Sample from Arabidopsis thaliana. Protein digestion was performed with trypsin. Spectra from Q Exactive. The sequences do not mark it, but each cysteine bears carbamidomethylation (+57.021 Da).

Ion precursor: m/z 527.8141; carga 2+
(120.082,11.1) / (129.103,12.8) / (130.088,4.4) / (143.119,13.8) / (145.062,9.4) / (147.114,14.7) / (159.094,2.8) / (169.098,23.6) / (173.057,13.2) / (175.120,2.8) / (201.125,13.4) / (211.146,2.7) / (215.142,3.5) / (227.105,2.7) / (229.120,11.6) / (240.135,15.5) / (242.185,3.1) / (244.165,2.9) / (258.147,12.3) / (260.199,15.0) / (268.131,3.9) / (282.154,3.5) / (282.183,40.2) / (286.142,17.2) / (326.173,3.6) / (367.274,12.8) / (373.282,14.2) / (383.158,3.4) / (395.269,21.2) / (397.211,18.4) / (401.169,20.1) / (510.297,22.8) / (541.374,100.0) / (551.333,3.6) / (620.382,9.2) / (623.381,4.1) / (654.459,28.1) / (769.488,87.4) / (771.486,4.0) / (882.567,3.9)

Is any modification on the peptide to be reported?
No, there is none to report.

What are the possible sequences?
DGIDIPALLK
ID confidence: 99%

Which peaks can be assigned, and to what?
- 147.11: y1
- 260.20: y2
- 373.28: y3
- 541.37: y5
- 654.46: y6
- 769.49: y7
- 882.57: y8
- 173.06: b2
- 286.14: b3
- 401.17: b4
- 129.10: y1-H2O
- 130.09: y1-NH3
- 268.13: b3-H2O
- 383.16: b4-H2O
- 145.06: a2
- 258.15: a3
- 169.10: internal PA
- 201.13: internal ID-CO
- 211.15: internal IP
- 229.12: internal ID
- 282.18: internal IPA
- 326.17: internal DIP
- 395.27: internal IPAL
- 397.21: internal DIPA